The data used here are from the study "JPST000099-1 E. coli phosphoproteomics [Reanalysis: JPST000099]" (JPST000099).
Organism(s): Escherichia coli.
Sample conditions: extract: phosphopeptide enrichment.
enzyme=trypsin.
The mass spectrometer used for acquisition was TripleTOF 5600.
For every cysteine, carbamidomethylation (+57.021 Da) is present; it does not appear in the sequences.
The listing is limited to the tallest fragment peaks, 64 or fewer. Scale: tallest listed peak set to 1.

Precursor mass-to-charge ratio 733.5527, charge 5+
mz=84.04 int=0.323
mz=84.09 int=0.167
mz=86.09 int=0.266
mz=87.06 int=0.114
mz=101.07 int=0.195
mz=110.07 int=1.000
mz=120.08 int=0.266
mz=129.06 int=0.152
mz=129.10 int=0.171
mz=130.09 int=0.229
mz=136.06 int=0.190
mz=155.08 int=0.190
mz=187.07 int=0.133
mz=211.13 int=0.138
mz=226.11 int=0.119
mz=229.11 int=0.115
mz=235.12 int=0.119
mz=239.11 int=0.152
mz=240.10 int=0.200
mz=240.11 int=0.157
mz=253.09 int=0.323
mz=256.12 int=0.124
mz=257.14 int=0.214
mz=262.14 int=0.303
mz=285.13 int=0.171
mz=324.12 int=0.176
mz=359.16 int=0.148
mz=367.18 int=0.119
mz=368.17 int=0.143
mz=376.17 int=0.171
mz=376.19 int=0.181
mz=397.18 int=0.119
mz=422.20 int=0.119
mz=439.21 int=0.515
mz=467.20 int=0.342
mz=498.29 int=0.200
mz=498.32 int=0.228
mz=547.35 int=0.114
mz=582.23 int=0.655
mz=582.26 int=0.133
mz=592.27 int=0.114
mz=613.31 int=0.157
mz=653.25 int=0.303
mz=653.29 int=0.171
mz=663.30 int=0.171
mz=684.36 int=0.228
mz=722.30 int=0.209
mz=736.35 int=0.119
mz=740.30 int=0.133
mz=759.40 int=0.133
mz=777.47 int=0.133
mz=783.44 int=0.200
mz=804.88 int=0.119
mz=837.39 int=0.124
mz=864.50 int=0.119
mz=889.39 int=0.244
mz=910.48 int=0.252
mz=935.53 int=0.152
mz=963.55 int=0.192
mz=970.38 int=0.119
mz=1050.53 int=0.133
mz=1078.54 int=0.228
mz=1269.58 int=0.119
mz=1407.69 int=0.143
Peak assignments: [(262.14, "y2 +DK"), (376.19, "y3 +N"), (663.30, "y6 +ASE"), (889.39, "y8 +PE"), (467.20, "b4"), (582.23, "b5 +D"), (740.30, "b7 +AS"), (736.35, "b13^2"), (804.88, "b14^2 +H"), (130.09, "y1-NH3"), (359.16, "y3-NH3"), (722.30, "b7-H2O"), (1407.69, "b13-CH4SO"), (84.04, "a1"), (155.08, "a2"), (439.21, "a4"), (86.09, "immonium L/I"), (101.07, "immonium Q"), (110.07, "immonium H"), (120.08, "immonium F")]
Possible sequences: {"[Gln->pyro-Glu]-QAFHDASFM[Oxidation]LRPAHQQQVADILRDPEASENDK": "probable"}
Modifications: cyclisation to pyroglutamate on the N-terminus and oxidation on M9; Elemental formula: C157H239N47O53S; Theoretical neutral mass: 3662.7172 Da; Precursor error: +2.7 ppm; Bond coverage: 9 of 31; Species: Escherichia coli; Precursor neutral mass: 3662.727 Da; Order not shown by the fragments: Q1-H4, A6-S7, F8-A13, Q15-D24, P25-E26, A27-E29, D31-K32